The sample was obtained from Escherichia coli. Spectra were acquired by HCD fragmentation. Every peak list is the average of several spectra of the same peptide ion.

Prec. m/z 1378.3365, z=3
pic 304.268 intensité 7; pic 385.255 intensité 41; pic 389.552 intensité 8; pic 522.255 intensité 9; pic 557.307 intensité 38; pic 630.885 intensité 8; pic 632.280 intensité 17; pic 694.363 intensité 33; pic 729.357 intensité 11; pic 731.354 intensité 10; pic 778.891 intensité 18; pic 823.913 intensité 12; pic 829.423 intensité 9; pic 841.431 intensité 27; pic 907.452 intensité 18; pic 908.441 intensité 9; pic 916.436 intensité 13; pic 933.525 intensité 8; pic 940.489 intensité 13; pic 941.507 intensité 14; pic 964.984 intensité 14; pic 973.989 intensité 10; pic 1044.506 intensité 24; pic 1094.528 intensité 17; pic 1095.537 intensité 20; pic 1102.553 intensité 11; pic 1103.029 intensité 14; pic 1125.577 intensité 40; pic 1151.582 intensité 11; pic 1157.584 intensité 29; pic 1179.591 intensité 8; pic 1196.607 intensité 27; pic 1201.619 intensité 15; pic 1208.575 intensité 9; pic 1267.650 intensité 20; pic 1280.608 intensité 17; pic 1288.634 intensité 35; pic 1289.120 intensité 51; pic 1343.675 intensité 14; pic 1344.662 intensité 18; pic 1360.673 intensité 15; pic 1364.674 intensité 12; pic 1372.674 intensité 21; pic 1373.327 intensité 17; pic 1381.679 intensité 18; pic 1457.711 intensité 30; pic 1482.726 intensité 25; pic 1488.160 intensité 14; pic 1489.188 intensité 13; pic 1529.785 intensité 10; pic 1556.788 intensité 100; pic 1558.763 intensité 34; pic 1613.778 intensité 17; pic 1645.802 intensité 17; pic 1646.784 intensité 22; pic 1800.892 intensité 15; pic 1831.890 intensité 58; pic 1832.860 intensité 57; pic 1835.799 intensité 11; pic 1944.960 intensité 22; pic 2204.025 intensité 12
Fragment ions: 385.255 -> y3, 557.307 -> y5, 694.363 -> y6, 841.431 -> y7, 940.489 -> y8, 1125.577 -> y10, 1196.607 -> y11, 1267.650 -> y12, 1646.784 -> y15, 823.913 -> y15 2+, 1832.860 -> y17, 1103.029 -> y20 2+, 1289.120 -> y23 2+, 1613.778 -> y28 2+, 907.452 -> b8, 1044.506 -> b9, 1157.584 -> b10, 1343.675 -> b11, 1457.711 -> b12, 729.357 -> b12 2+, 1556.788 -> b13, 778.891 -> b13 2+, 1800.892 -> b15, 964.984 -> b16 2+, 1094.528 -> b18 2+, 1179.591 -> b20 2+, 1364.674 -> y13-H2O, 1280.608 -> y23-NH3 2+, 1831.890 -> y32-H2O 2+, 1372.674 -> prec-NH3 3+, 632.280 -> int. PFQMQ, 908.441 -> b8 M+1, 941.507 -> y8 M+1, 1344.662 -> b11 M+1
Peptide: C[Pyro-carbamidomethyl]LVPFGLHHIWNVPFQMQIGEYTN[Deamidated]AAGQVFHGDIPR
Estimated confidence: likely, 80%
Next best: C[Pyro-carbamidomethyl]LVPFGLHHIWNVPFQMQ[Deamidated]IGEYTNAAGQVFHGDIPR [unlikely, 15%]
The peaks do not settle the modification site.